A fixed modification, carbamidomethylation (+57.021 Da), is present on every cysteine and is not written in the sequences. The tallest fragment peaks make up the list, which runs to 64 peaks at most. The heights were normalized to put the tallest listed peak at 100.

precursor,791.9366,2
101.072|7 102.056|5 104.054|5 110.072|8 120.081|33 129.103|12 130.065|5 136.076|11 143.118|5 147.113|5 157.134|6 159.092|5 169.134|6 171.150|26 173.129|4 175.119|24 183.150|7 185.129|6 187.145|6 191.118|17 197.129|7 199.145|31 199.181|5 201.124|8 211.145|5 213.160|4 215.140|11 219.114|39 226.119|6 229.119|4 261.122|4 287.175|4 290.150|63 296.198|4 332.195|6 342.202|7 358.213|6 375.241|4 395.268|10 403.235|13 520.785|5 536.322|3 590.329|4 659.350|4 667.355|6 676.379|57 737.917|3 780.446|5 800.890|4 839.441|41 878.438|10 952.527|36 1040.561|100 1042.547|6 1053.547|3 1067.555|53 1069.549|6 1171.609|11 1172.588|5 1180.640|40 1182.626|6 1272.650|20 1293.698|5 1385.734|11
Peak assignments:
mz,ion
175.119,y1 +R
676.379,y5
839.441,y6 +Y
952.527,y7 +L
1067.555,y8 +D
1180.640,y9 +L
219.114,b2 +AF
290.150,b3 +A
403.235,b4 +L
659.350,y5-NH3
191.118,a2
375.241,a4
157.134,internal-AL-CO
185.129,internal-AL
201.124,internal-LD-CO
226.119,internal-PQ
229.119,internal-LD
261.122,internal-YP
332.195,internal-FAL
342.202,internal-LLD
101.072,immonium Q
120.081,immonium F
136.076,immonium Y
Peptide candidates:
1. AFALLDLYPQYIR - 0.99
PTMs: none | Formula: C77H115N17O19 | Calculated mass: 1581.8555 Da | Error: +2.0 ppm | Matched intensity: 55% | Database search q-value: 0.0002 | From protein: Intraflagellar transport protein 122 homolog (Tb10.70.1660, Q38B65) | Protein positions: 797-809 | Protein's organism: Trypanosoma brucei | Observed mass: 1581.859 Da | Residues the ladder does not order: A1-F2, P9-I12

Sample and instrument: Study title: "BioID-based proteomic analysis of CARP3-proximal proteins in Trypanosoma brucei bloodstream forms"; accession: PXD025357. Sample species: Trypanosoma brucei. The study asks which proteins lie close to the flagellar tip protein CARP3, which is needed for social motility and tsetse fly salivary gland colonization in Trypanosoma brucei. For digestion, trypsin was used. MS used: Q Exactive. Fragments with a clear isotope pattern were recalculated as singly charged ions.